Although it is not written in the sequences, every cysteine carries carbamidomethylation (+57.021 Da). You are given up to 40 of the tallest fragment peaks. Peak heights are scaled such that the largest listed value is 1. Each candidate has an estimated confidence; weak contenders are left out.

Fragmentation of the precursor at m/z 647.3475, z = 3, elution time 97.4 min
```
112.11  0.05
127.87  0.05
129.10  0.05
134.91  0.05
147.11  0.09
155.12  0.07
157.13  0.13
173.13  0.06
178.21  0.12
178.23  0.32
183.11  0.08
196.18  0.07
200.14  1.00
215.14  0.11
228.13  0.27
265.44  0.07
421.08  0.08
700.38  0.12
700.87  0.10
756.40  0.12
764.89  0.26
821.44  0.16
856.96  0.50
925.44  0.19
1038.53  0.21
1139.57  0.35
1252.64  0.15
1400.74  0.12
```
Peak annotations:
y1+ +K: 147.11
y7+: 925.44
y8+ +L: 1038.53
y9+ +T: 1139.57
y10+ +L: 1252.64
y11++ +F: 700.38
y12++ +E: 764.89
y13++ +I: 821.44
y14++ +A: 856.96
b2+ +NI: 228.13
y1-H2O+: 129.10
a2+: 200.14
int(LT): 215.14
Potential peptides:
* NIAIEFLTLENEMFKK - high, 99%
Monoisotopic mass: 1939.0125 Da | Bond coverage: 9 of 15 | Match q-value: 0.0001 | Source protein: Structural maintenance of chromosomes protein 4 (Smc4, Q8CG47) | Position in protein: 301-316 | Species: Mus musculus | Measured neutral mass: 1939.021 Da | Stretches of unproven order: N1-I2, E10-K15

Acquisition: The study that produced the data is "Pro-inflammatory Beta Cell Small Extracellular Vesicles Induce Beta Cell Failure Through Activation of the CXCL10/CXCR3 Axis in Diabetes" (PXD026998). Taxon: Mus musculus. The sample: strain: MIN6; material: small extracellular vesicles from beta cells; treatment: pro-inflammatory cytokines. Digestion protease: trypsin. For these measurements the instrument was Orbitrap Fusion Lumos and fragmentation was done by HCD.